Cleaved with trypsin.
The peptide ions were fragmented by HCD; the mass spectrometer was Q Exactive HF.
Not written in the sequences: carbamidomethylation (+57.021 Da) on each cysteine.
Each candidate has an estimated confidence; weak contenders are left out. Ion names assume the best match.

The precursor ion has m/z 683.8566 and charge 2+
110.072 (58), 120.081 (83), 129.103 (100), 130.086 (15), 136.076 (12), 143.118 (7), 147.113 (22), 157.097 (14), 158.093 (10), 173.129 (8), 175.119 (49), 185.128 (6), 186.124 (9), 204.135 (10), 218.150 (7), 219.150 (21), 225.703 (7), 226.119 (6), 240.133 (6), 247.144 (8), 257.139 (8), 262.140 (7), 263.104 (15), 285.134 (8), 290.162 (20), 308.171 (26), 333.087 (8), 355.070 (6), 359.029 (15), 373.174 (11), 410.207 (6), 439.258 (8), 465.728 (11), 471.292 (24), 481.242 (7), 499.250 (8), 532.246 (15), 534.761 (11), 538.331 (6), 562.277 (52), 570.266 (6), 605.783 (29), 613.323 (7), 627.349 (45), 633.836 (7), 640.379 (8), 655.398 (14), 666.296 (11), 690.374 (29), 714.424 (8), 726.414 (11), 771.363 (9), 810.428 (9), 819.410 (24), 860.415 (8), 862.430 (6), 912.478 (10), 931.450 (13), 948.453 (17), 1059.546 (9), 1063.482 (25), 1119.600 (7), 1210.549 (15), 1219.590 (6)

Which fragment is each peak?
129.103 = y1-H2O, 120.081 = F immonium, 110.072 = H immonium, 627.349 = y6, 308.171 = b3, 819.410 = b8-H2O, 147.113 = y1, 290.162 = b3-H2O, 130.086 = y1-NH3, 726.414 = y7, 912.478 = y9, 1059.546 = y10, 218.150 = y2, 143.118 = a2, 481.242 = PPSQA internal, 410.207 = b8-H2O++

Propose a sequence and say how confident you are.
1) GIHFADVPPSQAK	probable

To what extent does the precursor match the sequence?
The computed m/z is 683.8593; the error is therefore -4.0 ppm.